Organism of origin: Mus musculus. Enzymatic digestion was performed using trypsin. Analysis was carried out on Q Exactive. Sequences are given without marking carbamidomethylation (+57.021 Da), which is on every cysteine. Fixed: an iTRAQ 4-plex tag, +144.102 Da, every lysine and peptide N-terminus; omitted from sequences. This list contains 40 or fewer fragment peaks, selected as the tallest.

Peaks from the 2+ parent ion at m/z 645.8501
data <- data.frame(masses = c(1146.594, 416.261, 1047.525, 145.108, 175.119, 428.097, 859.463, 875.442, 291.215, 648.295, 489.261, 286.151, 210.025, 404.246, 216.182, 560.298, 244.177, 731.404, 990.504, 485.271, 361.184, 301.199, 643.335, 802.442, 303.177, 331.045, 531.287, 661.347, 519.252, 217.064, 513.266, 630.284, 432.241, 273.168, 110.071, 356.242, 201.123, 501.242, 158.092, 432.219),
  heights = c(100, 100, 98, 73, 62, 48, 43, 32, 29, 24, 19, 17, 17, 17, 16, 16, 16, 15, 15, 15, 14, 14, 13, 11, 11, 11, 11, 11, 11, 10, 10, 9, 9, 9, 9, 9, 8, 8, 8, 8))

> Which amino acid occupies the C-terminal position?
R (arginine).

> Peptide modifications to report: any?
Nope.

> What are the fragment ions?
175.119 y(1), 303.177 y(2), 416.261 y(3), 531.287 y(4), 731.404 y(6), 802.442 y(7), 859.463 y(8), 990.504 y(9), 1047.525 y(10), 244.177 b(1), 301.199 b(2), 432.241 b(3), 489.261 b(4), 560.298 b(5), 661.347 b(6), 875.442 b(8), 158.092 y(1)-NH3, 286.151 y(2)-NH3, 643.335 b(6)-H2O, 216.182 a(1), 404.246 a(3), 201.123 internal-TV, 145.108 cleaved tag

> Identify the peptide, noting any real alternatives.
VGMGATVDIQR
Chance of being right: 99%

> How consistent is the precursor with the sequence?
Calculation gives m/z 645.8515, hence an error of -2.1 ppm.

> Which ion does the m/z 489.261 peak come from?
What appears at m/z 489.261 is b(4), namely the first 4 residues (VGMG), charge 1+.